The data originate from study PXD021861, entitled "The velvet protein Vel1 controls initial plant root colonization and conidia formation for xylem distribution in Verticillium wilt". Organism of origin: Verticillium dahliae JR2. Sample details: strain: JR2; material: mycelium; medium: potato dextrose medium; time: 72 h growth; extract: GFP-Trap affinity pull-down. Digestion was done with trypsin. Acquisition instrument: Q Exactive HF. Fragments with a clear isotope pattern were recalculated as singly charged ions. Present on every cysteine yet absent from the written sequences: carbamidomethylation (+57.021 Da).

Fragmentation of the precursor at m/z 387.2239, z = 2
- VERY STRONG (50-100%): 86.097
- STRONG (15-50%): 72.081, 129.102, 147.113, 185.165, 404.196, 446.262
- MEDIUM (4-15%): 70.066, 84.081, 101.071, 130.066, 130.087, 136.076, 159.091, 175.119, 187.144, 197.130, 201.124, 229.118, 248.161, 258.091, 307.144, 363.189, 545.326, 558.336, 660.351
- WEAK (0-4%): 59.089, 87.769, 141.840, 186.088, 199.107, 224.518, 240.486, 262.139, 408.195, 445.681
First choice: LDVPTTK, 0.95
Chemical formula: C34H60N8O12 | Calculated monoisotopic mass: 772.4331 Da | Precursor mass error: +0.2 ppm | Measured neutral mass: 772.433 Da
Assigned peaks: 86.10 L/I immonium; 129.10 y1-H2O; 72.08 V immonium; 446.26 y4; 147.11 y1; 229.12 b2; 84.08 K-NH3 immonium; 70.07 P immonium; 660.35 y6; 130.09 y1-NH3; 248.16 y2; 545.33 y5; 201.12 a2; 197.13 int VP; 199.11 int PT